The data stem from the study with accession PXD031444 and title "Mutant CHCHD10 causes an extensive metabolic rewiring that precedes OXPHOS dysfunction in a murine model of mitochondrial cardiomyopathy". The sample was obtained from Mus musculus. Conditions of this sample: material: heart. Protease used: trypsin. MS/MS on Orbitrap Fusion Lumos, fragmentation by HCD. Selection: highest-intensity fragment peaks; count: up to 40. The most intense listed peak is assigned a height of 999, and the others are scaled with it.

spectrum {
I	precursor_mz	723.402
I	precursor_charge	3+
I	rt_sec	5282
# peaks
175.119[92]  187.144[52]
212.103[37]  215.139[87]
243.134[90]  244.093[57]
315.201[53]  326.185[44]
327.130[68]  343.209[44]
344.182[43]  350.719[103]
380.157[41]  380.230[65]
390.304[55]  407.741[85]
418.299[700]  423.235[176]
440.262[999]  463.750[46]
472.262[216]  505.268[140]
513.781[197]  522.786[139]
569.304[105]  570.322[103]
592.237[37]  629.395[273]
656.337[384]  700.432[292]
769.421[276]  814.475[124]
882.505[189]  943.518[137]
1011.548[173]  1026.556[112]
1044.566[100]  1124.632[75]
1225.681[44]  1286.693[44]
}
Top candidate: (tmtpro)-LPNANETLELLSEPPAR, 0.99
Elemental formula: C89[13C]7H159N23[15N]2O31
Theoretical neutral mass: 2167.1809 Da
Explained intensity: 79%
Protein: Titin (Ttn, A2ASS6)
Protein positions: 3480-3496
Species: Mus musculus
Observed mass: 2167.184 Da
Order not fixed by the main ion series: P2-N3, P15-A16
What each peak is: 175.119 is y1, 343.209 is y3, 440.262 is y4, 569.304 is y5, 656.337 is y6, 769.421 is y7, 882.505 is y8, 1011.548 is y9, 1124.632 is y10, 1225.681 is y11, 418.299 is b1, 629.395 is b3, 700.432 is b4, 814.475 is b5, 943.518 is b6, 1044.566 is b7, 1286.693 is b9, 326.185 is y3-NH3, 423.235 is y4-NH3, 1026.556 is b7-H2O, 390.304 is a1, 187.144 is internal TL-CO, 212.103 is internal PN, 215.139 is internal TL, 243.134 is internal LE, 244.093 is internal NE, 344.182 is internal ETL